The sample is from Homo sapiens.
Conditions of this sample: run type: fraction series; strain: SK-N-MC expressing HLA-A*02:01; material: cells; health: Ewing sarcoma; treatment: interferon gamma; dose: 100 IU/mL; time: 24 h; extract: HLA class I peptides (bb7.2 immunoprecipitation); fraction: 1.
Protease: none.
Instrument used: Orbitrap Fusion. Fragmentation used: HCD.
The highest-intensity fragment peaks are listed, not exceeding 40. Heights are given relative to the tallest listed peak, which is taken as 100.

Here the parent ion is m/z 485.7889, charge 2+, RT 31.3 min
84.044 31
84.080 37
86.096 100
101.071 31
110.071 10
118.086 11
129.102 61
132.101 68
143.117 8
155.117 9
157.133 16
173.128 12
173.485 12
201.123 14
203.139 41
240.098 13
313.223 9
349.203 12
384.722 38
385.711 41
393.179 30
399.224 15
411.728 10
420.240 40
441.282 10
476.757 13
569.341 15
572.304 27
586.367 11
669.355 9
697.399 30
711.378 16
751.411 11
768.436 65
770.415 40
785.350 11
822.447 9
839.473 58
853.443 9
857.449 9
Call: KLAQQQAAL (prob. 0.99)
Mass error: +2.6 ppm | Bond coverage: 6 of 8 | Protein: Splicing factor 3B subunit 2 (SF3B2, Q13435) | Residues: 148-156 | Species: Homo sapiens | Residues the ladder does not order: K1-A3
Peaks accounted for:
84.044	imm. Q-NH3
84.080	imm. K-NH3
86.096	imm. L/I
101.071	imm. Q
132.101	y1
203.139	y2
313.223	b3
349.203	b6++
384.722	b7++
411.728	b8-NH3++
420.240	b8++
441.282	b4
569.341	b5
697.399	b6
751.411	b7-NH3
768.436	b7
822.447	b8-NH3
839.473	b8